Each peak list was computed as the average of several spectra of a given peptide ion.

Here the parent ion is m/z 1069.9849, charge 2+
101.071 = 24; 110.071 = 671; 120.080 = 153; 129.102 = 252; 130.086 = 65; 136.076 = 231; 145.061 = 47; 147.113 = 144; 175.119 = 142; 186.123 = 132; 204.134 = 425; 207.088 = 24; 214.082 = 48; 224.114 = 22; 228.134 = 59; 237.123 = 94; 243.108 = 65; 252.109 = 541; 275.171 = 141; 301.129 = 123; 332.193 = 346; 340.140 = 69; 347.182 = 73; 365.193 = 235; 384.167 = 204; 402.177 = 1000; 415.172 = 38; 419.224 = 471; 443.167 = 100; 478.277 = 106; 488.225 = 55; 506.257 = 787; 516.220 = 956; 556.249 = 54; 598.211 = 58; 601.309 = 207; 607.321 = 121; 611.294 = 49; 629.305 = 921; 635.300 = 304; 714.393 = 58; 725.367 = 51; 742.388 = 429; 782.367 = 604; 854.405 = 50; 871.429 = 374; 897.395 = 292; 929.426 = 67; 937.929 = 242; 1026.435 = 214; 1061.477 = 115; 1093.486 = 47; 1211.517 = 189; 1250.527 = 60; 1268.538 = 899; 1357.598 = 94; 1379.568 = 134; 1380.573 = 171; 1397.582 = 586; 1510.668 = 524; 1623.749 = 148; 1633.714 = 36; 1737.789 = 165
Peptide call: TYHNLLEGGQEDFESSGAGK
Confidence: 99%
Close rivals: none
Modifications: none; Chemical formula: C91H135N25O35; Theoretical neutral mass: 2137.9552 Da; Share of listed intensity explained: 95%; Cleavages seen: 17 of 19; Protein match: Keratin, type I cytoskeletal 9 (KRT9, P35527)
Fragment matches: b3 402.18, b4 516.22, b5 629.31, y13 1268.54, y6 506.26, immonium H 110.07, y8 782.37, y14 1397.58, internal-HN 252.11, y15 1510.67, y5 419.22, b6 742.39, y2 204.13, b7 871.43, y4 332.19, y7 635.30, y9 897.40, y1-H2O 129.10, y18++ 937.93, internal-HNL 365.19, immonium Y 136.08, y10 1026.44, a5 601.31, b3-H2O 384.17, y12 1211.52, y14-H2O iso1 1380.57, y17 1737.79, immonium F 120.08, y16 1623.75, y1 147.11, y3 275.17, y14-H2O 1379.57, y2-H2O 186.12, internal-YH 301.13, parent-NH3++ 1061.48, internal-HNLL 478.28, b12 1357.60, a2 237.12, y1-NH3 130.09, internal-GGQ 243.11, y13-H2O 1250.53, internal-NL 228.13, a6 714.39, a4 488.23, b6-NH3 725.37, b7-NH3 854.41, b5-H2O 611.29, internal-SG 145.06, internal-YHN 415.17, b14 1633.71, immonium Q 101.07, internal-HN-CO 224.11

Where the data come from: The specimen is from Homo sapiens. Ion dissociation was performed by HCD.